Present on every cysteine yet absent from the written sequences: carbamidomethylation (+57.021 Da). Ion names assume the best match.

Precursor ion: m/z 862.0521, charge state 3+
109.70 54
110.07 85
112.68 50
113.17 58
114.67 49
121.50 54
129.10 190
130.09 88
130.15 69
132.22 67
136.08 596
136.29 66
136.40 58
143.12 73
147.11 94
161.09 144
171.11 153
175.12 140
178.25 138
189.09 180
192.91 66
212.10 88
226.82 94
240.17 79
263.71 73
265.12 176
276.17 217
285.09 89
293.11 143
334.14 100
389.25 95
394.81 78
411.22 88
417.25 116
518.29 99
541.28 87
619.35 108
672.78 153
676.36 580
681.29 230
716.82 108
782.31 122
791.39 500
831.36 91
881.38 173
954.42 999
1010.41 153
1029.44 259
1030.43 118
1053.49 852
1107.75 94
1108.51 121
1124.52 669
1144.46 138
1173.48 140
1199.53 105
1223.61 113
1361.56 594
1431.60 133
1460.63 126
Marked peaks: y1 = 175.12 | y2 = 276.17 | y3 = 389.25 | y4 = 518.29 | y5 = 619.35 | y6 = 676.36 | y7 = 791.39 | y8 = 954.42 | y9 = 1053.49 | y10 = 1124.52 | y11 = 1223.61 | b13 = 1361.56 | b13(2+) = 681.29 | b14 = 1460.63 | b13-NH3(2+) = 672.78 | int. VA-CO = 143.12 | int. VA = 171.11 | int. YE-CO = 265.12 | int. YE = 293.11 | int. AVM(+31.99) = 334.14 | imm(H) = 110.07 | imm(Y) = 136.08
Peptide candidates:
  ASYEVNHTGTDADVAVM(+31.99)DGTELTR (tentative)

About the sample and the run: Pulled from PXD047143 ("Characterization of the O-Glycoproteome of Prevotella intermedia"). The sample was prepared from Prevotella intermedia ATCC 25611 = DSM 20706. Sample details: strain: ATCC 25611. Proteins were proteolysed with trypsin. Spectra from Orbitrap Fusion Lumos.